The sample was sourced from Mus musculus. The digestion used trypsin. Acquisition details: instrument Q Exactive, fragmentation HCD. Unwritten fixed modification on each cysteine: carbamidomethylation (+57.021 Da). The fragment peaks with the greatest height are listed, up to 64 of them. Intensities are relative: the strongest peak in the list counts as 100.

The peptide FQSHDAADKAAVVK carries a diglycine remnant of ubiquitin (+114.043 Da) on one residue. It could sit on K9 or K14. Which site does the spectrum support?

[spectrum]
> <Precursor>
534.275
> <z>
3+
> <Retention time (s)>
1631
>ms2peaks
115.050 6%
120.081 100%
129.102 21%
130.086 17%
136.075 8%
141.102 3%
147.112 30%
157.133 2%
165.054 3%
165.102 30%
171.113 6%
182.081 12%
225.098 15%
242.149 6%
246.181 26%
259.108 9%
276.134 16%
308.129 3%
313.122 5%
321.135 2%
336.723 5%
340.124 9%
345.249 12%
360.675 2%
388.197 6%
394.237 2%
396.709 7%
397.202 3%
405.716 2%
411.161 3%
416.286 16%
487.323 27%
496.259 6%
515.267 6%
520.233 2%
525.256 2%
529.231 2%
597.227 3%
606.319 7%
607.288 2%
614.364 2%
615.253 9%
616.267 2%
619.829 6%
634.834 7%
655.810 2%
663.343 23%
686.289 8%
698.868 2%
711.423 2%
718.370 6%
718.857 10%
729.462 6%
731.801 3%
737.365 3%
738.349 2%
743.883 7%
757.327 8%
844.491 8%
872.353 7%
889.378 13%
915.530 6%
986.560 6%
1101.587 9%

K9 is the modified position, so the peptide reads FQSHDAADK(gg)AAVVK. y1 at 147.112, y2 at 246.181 and y5 at 487.323 can be explained by K9 but not by K14.

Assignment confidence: confident, 99%
What each peak is: 120.081 immonium F, 147.112 y1, 487.323 y5, 246.181 y2, 663.343 y12(2+), 129.102 y1-H2O, 130.086 y1-NH3, 416.286 y4, 276.134 b2, 225.098 int(SH), 345.249 y3, 718.857 b13-H2O(2+), 340.124 int(SHD), 1101.587 y10, 259.108 b2-NH3, 615.253 b5, 686.289 b6, 844.491 y7, 757.327 b7, 872.353 b8, 619.829 y11(2+), 915.530 y8, 729.462 y6, 242.149 int(AAV), 986.560 y9, 718.370 y13-H2O(2+), 171.113 int(AV), 411.161 int(SHDA), 308.129 b5(2+)